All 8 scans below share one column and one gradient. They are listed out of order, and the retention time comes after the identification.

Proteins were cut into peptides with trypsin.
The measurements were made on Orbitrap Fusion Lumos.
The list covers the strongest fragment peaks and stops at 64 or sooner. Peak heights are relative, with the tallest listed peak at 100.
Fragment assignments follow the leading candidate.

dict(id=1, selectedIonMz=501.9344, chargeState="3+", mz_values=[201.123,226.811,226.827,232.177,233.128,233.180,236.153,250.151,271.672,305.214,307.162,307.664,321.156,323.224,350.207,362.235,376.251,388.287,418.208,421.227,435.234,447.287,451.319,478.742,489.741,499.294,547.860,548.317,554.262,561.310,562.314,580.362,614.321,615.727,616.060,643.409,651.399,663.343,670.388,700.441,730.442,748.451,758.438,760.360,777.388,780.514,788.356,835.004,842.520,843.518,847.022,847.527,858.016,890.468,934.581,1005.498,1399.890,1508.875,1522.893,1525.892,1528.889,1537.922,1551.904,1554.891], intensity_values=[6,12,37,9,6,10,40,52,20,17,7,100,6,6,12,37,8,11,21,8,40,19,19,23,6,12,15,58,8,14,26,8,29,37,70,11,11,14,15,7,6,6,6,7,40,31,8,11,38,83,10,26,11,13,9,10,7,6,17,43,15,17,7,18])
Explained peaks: 435.234 (y3 +PYR), 548.317 (y4 +L), 663.343 (y5 +D), 777.388 (y6 +N), 890.468 (y7 +I), 1005.498 (y8 +D), 362.235 (b1 +(tmtpro)-G), 499.294 (b2 +H), 250.151 (b2²⁺), 614.321 (b3 +D), 307.664 (b3²⁺), 421.227 (b5²⁺ +IN), 478.742 (b6²⁺ +D), 321.156 (y2-NH3), 418.208 (y3-NH3), 760.360 (y6-NH3), 305.214 (intact tag)
Putative peptide: (tmtpro)-GHDINDLPYR, probability 0.99
Elution time: 46.0 minutes

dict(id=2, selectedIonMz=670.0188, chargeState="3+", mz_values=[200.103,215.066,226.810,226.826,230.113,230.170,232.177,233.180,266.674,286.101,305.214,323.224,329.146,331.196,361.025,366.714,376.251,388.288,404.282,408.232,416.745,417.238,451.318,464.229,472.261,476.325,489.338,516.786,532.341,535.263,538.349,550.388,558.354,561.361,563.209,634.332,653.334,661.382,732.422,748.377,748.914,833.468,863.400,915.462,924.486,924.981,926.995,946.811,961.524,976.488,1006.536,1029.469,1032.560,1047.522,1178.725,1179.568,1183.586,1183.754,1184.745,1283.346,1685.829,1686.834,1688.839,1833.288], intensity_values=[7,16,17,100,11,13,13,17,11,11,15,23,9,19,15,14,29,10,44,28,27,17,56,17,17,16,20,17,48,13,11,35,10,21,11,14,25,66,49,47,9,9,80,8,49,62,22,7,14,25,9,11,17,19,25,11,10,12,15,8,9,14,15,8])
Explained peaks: 464.229 (y4), 535.263 (y5 +A), 634.332 (y6 +V), 748.377 (y7 +N), 863.400 (y8 +N(deam)), 976.488 (y9 +I), 1047.522 (y10 +A), 404.282 (b1 +(tmtpro)-V), 532.341 (b2 +Q), 661.382 (b3 +E), 732.422 (b4 +A), 833.468 (b5 +T), 961.524 (b6 +Q), 1032.560 (b7 +A), 230.113 (internal-AGT), 329.146 (internal-QEA), 305.214 (intact tag)
Putative peptide: (tmtpro)-VQEATQAIN(deam)NVAGTMR, probability 0.98
Elution time: 56.4 minutes

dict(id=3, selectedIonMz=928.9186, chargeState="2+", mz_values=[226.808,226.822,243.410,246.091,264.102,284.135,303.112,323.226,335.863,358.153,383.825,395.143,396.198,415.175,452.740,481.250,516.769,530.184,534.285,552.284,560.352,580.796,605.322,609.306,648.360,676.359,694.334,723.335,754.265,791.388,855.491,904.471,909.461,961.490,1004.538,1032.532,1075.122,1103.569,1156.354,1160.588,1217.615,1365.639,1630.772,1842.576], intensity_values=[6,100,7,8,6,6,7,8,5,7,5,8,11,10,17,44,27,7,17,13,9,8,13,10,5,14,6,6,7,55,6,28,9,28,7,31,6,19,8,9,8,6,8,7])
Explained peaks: 264.102 (y3 +GGM), 395.143 (y4 +M), 754.265 (y9), 534.285 (b2 +(tmtpro)-ND), 605.322 (b3 +A), 676.359 (b4 +A), 791.388 (b5 +D), 904.471 (b6 +L), 961.490 (b7 +G), 1032.532 (b8 +A), 1103.569 (b9 +A), 1160.588 (b10 +G), 1217.615 (b11 +G), 246.091 (y3-H2O), 648.360 (a4), 1004.538 (a8), 303.112 (internal-GGMG)
Putative peptide: (tmtpro)-NDAADLGAAGGMGGMGGM, probability 0.99
Elution time: 69.3 minutes

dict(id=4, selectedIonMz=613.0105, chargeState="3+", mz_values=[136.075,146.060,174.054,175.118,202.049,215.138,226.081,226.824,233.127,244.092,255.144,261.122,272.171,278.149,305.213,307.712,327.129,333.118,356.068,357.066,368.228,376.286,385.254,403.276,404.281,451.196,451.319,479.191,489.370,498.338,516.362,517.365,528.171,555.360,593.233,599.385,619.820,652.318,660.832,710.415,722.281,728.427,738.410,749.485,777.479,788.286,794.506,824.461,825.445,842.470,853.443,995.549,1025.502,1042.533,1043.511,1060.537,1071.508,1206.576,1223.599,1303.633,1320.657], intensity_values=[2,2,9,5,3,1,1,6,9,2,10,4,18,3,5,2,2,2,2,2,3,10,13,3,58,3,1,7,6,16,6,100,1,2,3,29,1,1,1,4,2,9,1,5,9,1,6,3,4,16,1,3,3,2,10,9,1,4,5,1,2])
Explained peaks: 175.118 (y1 +R), 272.171 (y2 +P), 385.254 (y3 +L), 498.338 (y4 +I), 599.385 (y5 +T), 728.427 (y6 +E), 842.470 (y7 +N), 1060.537 (y8 +W(diox)), 1223.599 (y9 +Y), 1320.657 (y10 +P), 660.832 (y10²⁺), 404.281 (b1 +(tmtpro)-V), 517.365 (b2 +I), 777.479 (b4 +PY), 995.549 (b5 +W(diox)), 255.144 (y2-NH3), 368.228 (y3-NH3), 710.415 (y6-H2O), 824.461 (y7-H2O), 825.445 (y7-NH3), 1042.533 (y8-H2O), 1043.511 (y8-NH3), 1206.576 (y9-NH3), 1303.633 (y10-NH3), 652.318 (y10-NH3²⁺), 376.286 (a1), 489.370 (a2), 749.485 (a4), 215.138 (internal-TI), 226.081 (internal-NE-H2O), 233.127 (internal-PY-CO), 244.092 (internal-NE), 261.122 (internal-PY), 333.118 (internal-W(diox)N), 479.191 (internal-PYW(diox)), 593.233 (internal-PYW(diox)N), 136.075 (Imm-Y), 305.213 (intact tag)
Putative peptide: (tmtpro)-VIPYW(diox)NETILPR, probability 0.90
Elution time: 83.9 minutes

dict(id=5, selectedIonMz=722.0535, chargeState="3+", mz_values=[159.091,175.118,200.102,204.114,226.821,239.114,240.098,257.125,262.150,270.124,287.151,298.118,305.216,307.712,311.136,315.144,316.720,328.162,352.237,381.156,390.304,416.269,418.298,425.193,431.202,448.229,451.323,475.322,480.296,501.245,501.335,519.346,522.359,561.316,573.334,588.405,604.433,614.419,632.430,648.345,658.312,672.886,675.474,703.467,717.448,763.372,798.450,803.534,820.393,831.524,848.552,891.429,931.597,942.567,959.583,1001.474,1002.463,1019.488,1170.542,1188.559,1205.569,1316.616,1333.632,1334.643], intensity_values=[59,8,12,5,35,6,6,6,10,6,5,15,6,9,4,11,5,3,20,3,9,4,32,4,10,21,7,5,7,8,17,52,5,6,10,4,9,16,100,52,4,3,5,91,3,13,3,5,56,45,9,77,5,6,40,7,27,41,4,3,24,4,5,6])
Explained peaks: 175.118 (y1 +R), 262.150 (y2 +S), 448.229 (y3 +W), 561.316 (y4 +I), 648.345 (y5 +S), 763.372 (y6 +D), 820.393 (y7 +G), 891.429 (y8 +A), 1019.488 (y9 +Q), 1205.569 (y10 +W), 1333.632 (y11 +Q), 418.298 (b1 +(tmtpro)-I), 519.346 (b2 +T), 632.430 (b3 +L), 703.467 (b4 +A), 831.524 (b5 +Q), 959.583 (b6 +Q), 431.202 (y3-NH3), 1001.474 (y9-H2O), 1002.463 (y9-NH3), 501.245 (y9-H2O²⁺), 658.312 (y11-H2O²⁺), 501.335 (b2-H2O), 614.419 (b3-H2O), 390.304 (a1), 604.433 (a3), 675.474 (a4), 803.534 (a5), 200.102 (internal-AQ), 257.125 (internal-QQ), 287.151 (internal-QW-CO), 315.144 (internal-QW), 328.162 (internal-AQQ), 159.091 (Imm-W), 305.216 (intact tag), 1334.643 (y11+i)
Putative peptide: (tmtpro)-ITLAQQWQAGDSIWSR, probability 0.99
Elution time: 83.6 minutes

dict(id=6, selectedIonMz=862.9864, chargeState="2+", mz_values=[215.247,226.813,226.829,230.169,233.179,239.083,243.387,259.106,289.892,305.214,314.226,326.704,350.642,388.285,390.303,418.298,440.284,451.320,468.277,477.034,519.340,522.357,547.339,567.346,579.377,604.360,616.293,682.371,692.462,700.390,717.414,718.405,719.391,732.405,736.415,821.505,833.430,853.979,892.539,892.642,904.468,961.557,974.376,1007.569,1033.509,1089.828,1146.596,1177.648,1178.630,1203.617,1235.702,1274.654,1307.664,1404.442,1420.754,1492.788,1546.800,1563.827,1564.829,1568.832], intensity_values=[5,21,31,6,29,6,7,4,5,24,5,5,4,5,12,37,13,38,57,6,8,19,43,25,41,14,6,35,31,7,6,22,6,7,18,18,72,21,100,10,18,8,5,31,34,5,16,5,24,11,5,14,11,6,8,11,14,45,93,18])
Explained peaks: 451.320 (y1 +K(tmtpro)), 522.357 (y2 +A), 579.377 (y3 +G), 692.462 (y4 +L), 821.505 (y5 +E), 892.539 (y6 +A), 1007.569 (y7 +N(deam)), 1178.630 (y9 +GN), 1307.664 (y10 +E), 418.298 (b1 +(tmtpro)-L), 547.339 (b2 +E), 604.360 (b3 +G), 718.405 (b4 +N), 833.430 (b5 +N(deam)), 904.468 (b6 +A), 1033.509 (b7 +E), 1146.596 (b8 +L), 1203.617 (b9 +G), 1274.654 (b10 +A), 700.390 (b4-H2O), 390.303 (a1), 519.340 (a2), 853.979 (precursor-H2O²⁺), 305.214 (intact tag)
Putative peptide: (tmtpro)-LEGNN(deam)AELGAK(tmtpro), probability 0.99
Elution time: 55.5 minutes

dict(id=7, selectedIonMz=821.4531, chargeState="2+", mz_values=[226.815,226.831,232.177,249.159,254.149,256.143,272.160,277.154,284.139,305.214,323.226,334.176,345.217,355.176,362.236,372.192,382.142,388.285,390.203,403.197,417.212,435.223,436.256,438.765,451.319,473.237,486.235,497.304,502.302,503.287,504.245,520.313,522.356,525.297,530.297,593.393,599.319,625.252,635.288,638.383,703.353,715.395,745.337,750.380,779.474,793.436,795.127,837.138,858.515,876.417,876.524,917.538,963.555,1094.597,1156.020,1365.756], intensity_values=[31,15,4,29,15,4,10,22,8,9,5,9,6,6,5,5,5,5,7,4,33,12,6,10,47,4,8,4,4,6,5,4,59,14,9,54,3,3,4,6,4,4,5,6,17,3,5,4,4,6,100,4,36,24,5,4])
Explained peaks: 451.319 (y1 +K(tmtpro)), 522.356 (y2 +A), 593.393 (y3 +A), 779.474 (y4 +W), 876.524 (y5 +P), 963.555 (y6 +S), 1094.597 (y7 +M), 1365.756 (y10 +GTI), 277.154 (b2 +YL), 334.176 (b3 +G), 435.223 (b4 +T), 417.212 (b4-H2O), 530.297 (b5-H2O), 249.159 (a2), 254.149 (internal-LGT-H2O), 256.143 (internal-PW-CO), 272.160 (internal-LGT), 284.139 (internal-PW), 355.176 (internal-PWA), 305.214 (intact tag)
Putative peptide: YLGTIMSPWAAK(tmtpro), probability 0.99
Elution time: 79.4 minutes

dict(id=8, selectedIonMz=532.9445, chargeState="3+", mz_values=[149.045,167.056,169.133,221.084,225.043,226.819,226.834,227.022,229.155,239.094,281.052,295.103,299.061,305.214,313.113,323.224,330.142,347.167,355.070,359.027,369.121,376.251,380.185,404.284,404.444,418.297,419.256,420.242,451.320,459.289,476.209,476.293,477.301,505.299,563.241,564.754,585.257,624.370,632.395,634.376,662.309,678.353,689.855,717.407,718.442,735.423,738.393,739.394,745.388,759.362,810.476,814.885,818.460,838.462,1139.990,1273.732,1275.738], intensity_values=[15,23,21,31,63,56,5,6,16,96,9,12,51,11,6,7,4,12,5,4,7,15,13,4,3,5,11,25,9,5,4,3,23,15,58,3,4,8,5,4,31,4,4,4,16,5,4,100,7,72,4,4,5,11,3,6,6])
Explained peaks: 347.167 (y3 +GDR), 476.209 (y4 +E), 563.241 (y5 +S), 662.309 (y6 +V), 759.362 (y7 +P), 380.185 (y7²⁺), 376.251 (b1 +(tmtpro)-A), 477.301 (b2 +T), 624.370 (b3 +F), 739.394 (b4 +D), 838.462 (b5 +V), 330.142 (y3-NH3), 459.289 (b2-H2O), 305.214 (intact tag)
Putative peptide: (tmtpro)-ATFDVPVSEGDR, probability 0.99
Elution time: 58.9 minutes